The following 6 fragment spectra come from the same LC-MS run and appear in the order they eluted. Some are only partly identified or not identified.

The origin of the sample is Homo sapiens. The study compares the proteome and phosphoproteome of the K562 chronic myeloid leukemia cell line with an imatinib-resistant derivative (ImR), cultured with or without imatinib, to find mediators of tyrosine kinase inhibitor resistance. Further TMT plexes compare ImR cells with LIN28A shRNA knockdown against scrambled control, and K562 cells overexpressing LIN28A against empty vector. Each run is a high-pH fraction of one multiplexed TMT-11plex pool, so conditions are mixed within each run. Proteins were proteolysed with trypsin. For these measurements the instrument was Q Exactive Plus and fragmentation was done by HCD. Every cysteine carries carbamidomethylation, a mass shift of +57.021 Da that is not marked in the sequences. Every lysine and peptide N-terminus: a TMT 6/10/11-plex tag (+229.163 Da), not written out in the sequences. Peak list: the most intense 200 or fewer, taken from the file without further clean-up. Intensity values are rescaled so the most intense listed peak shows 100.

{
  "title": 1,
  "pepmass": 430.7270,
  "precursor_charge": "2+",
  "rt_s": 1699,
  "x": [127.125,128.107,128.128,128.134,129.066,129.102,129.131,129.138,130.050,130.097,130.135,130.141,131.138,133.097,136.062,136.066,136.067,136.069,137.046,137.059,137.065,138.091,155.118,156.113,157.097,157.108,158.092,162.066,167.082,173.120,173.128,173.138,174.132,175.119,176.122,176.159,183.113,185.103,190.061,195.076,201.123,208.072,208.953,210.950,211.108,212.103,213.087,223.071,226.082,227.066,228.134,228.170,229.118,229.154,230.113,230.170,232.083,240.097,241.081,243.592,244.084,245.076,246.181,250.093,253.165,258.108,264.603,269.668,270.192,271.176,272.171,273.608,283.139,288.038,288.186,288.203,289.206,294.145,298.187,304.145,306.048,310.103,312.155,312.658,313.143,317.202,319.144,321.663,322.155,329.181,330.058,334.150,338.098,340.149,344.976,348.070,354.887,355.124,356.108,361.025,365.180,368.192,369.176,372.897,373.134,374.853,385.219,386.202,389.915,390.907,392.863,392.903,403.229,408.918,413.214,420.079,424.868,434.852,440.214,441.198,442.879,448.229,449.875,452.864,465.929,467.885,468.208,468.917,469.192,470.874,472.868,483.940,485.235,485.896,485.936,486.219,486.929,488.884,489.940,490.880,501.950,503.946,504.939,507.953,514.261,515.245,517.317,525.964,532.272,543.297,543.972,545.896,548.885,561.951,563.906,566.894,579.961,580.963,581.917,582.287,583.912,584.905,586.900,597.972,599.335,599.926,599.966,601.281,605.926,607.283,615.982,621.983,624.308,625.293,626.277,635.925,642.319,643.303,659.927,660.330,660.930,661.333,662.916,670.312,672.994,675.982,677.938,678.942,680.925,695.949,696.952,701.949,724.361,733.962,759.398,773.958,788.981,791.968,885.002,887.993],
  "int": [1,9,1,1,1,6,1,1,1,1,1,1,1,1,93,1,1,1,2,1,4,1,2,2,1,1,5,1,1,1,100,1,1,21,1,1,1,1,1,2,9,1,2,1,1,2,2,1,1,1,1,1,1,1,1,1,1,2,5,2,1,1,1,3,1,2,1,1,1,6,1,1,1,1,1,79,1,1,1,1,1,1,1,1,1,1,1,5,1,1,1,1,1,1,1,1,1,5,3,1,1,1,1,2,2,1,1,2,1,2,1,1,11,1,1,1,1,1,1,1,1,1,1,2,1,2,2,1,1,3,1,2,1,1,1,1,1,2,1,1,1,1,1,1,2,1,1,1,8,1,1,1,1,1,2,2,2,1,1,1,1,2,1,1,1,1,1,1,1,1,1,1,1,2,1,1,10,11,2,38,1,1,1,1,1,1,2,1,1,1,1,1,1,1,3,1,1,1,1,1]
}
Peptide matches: unknown

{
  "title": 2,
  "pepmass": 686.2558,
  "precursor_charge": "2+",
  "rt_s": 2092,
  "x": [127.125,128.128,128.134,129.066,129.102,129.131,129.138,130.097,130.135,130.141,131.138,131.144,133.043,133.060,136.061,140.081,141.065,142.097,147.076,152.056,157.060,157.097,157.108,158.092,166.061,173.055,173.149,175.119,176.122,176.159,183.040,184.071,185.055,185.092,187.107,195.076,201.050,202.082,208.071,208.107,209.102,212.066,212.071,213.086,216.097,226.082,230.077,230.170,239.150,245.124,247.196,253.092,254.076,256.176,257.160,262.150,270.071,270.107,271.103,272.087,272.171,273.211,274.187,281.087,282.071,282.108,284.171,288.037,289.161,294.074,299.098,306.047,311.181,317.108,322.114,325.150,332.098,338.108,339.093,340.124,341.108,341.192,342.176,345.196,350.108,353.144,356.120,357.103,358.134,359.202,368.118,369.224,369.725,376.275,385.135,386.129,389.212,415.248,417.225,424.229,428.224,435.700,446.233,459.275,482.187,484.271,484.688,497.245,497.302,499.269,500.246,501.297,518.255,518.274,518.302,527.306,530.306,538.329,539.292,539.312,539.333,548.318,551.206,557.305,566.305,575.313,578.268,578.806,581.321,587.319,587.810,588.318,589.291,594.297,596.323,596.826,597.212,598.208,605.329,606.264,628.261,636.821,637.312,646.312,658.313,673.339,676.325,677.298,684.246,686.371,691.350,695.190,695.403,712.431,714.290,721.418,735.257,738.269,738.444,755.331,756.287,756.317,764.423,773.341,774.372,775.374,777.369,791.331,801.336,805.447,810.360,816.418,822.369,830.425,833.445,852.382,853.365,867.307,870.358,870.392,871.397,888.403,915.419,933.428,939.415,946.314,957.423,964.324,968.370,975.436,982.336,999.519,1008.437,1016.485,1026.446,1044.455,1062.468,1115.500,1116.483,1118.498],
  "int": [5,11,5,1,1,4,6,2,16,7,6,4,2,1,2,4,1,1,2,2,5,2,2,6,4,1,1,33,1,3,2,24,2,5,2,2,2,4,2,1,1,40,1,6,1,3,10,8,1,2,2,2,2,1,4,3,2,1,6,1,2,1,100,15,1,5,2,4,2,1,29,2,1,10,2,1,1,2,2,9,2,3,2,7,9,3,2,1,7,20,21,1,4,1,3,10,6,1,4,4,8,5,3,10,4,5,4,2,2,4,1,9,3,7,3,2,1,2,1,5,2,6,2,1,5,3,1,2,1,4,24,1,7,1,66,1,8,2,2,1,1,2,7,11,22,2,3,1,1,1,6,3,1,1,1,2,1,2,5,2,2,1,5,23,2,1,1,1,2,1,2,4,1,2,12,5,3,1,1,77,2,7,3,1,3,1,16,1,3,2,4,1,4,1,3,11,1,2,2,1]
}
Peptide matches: unidentified

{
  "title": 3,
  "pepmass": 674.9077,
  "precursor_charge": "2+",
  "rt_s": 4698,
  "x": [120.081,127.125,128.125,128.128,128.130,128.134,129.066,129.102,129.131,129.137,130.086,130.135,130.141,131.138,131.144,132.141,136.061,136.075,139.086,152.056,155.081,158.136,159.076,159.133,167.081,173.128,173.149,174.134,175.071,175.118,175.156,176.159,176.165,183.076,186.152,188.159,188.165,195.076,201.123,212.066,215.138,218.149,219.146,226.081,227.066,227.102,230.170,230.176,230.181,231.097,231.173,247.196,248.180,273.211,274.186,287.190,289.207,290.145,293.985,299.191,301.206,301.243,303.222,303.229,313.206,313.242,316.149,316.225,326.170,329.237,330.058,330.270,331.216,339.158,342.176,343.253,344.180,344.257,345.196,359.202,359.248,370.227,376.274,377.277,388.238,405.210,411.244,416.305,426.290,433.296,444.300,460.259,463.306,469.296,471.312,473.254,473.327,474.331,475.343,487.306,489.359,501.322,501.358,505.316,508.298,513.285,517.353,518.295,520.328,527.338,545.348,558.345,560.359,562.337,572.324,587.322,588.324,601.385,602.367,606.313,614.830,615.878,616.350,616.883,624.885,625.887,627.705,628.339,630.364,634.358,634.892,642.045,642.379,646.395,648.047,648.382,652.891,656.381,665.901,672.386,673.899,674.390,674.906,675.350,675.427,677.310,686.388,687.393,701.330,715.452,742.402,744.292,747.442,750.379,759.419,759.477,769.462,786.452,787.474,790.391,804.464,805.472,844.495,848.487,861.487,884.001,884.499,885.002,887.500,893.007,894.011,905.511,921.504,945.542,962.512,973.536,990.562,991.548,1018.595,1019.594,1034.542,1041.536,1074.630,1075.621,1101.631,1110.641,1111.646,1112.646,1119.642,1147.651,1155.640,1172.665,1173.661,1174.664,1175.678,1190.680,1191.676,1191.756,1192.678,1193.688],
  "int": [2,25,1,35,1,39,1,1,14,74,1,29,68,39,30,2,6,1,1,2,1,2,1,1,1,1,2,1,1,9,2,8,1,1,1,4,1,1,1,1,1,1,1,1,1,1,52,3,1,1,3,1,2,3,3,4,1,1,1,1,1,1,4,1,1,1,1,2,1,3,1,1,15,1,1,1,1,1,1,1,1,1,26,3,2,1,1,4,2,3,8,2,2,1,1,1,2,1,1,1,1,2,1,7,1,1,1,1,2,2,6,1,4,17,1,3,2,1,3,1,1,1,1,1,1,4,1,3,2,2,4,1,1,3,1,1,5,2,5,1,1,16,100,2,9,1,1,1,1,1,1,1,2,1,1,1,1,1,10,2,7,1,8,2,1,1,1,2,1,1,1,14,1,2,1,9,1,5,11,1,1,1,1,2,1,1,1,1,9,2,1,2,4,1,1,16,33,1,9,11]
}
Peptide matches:
1. TITELGEK [moderate, 75%]
What each peak is: 127.125 -> tag reporter, 128.125 -> tag reporter, 128.128 -> tag reporter, 128.130 -> tag reporter, 128.134 -> tag reporter, 129.131 -> tag reporter, 129.137 -> tag reporter, 130.135 -> tag reporter, 130.141 -> tag reporter, 131.138 -> tag reporter, 131.144 -> tag reporter, 132.141 -> tag reporter M+1, 230.170 -> cleaved tag, 303.222 -> a1, 326.170 -> internal-ITE-H2O, 331.216 -> b1, 344.180 -> internal-ITE, 359.248 -> y1-NH3, 376.274 -> y1, 377.277 -> y1 M+1, 416.305 -> a2, 426.290 -> b2-H2O, 444.300 -> b2, 487.306 -> y2-H2O, 505.316 -> y2, 517.353 -> a3, 527.338 -> b3-H2O, 545.348 -> b3, 562.337 -> y3, 656.381 -> b4-H2O, 665.901 -> prec-H2O++, 674.906 -> prec++, 759.477 -> a5, 769.462 -> b5-H2O, 786.452 -> y5-H2O, 787.474 -> b5, 804.464 -> y5, 805.472 -> y5 M+1, 844.495 -> b6, 887.500 -> y6-H2O, 905.511 -> y6, 945.542 -> a7, 973.536 -> b7, 1018.595 -> y7, 1019.594 -> y7 M+1

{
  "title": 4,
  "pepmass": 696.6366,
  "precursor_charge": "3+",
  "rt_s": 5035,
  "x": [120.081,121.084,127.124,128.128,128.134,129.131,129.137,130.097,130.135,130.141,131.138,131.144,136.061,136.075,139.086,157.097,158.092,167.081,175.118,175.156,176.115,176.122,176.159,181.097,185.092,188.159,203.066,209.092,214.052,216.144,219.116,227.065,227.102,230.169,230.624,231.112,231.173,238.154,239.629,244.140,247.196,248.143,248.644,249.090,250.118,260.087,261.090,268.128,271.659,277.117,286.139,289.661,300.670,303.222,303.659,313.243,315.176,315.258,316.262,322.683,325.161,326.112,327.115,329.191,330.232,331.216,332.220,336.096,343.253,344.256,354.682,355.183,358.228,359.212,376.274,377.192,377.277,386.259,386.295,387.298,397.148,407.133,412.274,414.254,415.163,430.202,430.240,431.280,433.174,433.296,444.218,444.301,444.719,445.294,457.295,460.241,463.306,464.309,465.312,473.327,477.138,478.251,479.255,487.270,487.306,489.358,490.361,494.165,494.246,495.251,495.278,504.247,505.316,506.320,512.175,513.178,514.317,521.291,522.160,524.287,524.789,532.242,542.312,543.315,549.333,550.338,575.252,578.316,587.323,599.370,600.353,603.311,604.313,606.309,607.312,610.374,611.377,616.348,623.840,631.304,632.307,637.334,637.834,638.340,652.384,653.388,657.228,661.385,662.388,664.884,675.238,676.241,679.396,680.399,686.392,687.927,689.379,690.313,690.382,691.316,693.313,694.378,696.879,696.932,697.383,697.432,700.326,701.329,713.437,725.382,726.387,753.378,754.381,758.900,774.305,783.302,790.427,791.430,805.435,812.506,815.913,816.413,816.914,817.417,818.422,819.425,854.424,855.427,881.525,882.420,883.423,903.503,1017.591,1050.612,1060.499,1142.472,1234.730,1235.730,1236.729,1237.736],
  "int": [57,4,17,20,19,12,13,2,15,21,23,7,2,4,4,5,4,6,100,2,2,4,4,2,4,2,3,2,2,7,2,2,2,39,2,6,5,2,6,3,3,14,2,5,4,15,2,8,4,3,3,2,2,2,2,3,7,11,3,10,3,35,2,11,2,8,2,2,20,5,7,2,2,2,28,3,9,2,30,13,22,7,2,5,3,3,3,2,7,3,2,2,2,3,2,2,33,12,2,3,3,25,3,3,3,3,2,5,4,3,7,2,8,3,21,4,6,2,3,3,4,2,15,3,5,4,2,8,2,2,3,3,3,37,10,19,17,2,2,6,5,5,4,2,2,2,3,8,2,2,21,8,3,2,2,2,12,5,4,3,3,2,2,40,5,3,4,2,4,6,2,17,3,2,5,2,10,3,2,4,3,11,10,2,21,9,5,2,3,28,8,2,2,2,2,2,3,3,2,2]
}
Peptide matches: unknown

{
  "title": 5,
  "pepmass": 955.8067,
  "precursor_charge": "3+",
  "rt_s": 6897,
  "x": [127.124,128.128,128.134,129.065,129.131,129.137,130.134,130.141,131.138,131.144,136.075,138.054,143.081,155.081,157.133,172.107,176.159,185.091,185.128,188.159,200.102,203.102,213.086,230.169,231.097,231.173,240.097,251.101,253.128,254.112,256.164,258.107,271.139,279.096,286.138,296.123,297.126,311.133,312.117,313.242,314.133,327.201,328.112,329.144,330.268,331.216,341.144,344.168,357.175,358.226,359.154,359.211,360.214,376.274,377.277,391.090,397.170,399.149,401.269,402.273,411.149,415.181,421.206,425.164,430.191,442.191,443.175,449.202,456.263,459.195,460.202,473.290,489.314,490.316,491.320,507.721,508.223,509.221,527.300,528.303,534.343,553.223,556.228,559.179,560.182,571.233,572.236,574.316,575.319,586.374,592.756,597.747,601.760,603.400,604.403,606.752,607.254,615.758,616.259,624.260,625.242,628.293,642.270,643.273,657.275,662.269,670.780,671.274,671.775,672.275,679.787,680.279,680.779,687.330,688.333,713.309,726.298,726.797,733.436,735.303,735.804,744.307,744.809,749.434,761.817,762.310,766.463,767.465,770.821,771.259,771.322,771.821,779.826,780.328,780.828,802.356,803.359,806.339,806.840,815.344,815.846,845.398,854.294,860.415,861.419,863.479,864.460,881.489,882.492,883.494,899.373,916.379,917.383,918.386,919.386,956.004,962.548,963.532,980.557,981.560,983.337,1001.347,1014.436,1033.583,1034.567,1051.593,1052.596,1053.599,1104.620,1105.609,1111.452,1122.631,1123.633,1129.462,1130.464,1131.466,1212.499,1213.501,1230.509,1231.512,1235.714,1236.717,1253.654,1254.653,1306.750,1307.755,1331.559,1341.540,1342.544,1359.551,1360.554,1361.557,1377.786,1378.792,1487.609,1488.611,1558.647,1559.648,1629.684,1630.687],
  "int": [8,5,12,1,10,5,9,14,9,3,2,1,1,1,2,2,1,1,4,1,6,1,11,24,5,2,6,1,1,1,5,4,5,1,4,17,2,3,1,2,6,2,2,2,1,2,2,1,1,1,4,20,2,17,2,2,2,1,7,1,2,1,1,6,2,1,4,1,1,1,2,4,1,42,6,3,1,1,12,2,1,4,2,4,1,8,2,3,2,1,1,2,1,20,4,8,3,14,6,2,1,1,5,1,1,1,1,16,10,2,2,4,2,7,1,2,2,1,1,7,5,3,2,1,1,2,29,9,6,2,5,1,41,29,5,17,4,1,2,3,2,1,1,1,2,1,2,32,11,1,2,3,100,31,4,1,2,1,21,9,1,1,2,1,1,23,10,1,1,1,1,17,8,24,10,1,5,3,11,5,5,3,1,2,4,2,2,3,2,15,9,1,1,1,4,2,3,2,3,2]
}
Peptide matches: unassigned

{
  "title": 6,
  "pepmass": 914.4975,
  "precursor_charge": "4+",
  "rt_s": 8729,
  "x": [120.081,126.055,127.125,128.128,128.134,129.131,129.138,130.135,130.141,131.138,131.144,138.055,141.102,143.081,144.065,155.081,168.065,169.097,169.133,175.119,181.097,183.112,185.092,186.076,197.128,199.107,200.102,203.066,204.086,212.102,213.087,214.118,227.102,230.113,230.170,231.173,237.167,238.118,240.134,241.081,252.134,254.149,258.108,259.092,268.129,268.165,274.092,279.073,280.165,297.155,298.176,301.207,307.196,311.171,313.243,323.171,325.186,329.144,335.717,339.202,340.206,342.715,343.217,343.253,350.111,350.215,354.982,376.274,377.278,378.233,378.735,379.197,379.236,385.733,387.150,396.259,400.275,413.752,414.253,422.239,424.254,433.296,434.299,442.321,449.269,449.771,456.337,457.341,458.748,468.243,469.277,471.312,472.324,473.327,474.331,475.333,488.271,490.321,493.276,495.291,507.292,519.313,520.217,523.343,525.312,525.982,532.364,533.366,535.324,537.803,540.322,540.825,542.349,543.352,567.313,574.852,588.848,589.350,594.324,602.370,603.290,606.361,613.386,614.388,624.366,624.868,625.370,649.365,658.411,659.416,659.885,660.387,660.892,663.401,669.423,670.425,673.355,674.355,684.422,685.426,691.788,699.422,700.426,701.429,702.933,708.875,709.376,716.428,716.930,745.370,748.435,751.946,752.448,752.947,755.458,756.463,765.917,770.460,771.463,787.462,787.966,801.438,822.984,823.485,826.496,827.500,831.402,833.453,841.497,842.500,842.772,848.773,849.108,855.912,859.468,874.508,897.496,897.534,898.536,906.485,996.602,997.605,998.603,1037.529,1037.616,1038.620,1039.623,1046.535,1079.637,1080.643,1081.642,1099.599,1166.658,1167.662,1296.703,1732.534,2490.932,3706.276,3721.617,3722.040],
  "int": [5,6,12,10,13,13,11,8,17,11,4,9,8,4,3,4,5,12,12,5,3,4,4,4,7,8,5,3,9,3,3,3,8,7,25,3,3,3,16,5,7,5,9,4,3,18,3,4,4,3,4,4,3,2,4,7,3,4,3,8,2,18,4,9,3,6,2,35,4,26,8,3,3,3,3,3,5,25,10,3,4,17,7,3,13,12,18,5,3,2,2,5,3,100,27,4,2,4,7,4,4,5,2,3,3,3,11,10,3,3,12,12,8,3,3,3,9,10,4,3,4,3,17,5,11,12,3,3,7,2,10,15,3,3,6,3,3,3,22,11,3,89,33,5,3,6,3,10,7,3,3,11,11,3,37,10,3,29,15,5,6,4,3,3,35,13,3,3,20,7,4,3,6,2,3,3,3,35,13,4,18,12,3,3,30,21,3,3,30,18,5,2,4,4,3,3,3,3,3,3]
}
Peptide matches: unknown